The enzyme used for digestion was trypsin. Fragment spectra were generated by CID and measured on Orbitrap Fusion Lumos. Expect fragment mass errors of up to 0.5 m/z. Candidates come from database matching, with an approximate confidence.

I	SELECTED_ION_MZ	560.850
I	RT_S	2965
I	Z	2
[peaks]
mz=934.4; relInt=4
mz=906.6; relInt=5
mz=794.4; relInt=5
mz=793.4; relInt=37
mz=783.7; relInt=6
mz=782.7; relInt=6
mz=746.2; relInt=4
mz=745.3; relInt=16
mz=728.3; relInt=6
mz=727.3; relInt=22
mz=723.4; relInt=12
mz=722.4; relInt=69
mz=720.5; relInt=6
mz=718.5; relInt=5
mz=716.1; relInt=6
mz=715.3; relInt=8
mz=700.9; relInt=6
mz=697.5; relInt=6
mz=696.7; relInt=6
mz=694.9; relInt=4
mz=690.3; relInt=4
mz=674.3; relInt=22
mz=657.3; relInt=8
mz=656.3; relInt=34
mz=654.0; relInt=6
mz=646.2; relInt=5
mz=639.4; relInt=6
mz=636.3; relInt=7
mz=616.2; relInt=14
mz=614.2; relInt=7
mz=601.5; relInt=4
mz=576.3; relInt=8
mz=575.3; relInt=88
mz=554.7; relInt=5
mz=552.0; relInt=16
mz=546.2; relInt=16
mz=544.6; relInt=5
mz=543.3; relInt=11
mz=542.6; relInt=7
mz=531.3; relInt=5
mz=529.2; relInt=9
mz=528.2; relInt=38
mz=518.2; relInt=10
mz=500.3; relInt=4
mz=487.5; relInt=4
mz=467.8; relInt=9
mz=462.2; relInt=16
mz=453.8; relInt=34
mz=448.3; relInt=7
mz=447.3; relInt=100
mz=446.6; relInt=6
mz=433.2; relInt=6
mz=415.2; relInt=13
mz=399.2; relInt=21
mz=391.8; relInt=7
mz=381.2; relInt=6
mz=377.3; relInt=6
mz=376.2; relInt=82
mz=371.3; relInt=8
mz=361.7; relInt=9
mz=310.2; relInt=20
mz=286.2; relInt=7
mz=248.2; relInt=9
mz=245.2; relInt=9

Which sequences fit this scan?
LTIAFQAK[TMT6plex] (99%)

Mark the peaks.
{"310.2": "b3-18", "361.7": "y4(2+)", "376.2": "y1", "377.3": "y1 13C", "381.2": "b4-18", "399.2": "b4", "447.3": "y2", "448.3": "y2 13C", "453.8": "y6(2+)", "528.2": "b5-18", "529.2": "b5-18 13C", "546.2": "b5", "552.0": "precursor-18(2+)", "575.3": "y3", "576.3": "y3 13C", "656.3": "b6-18", "674.3": "b6", "722.4": "y4", "723.4": "y4 13C", "727.3": "b7-18", "745.3": "b7", "746.2": "b7 13C", "793.4": "y5", "794.4": "y5 13C", "906.6": "y6"}

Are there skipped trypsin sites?
No.

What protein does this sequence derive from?
Cold shock domain-containing protein E1 (CSDE1, O75534), residues 468 to 475.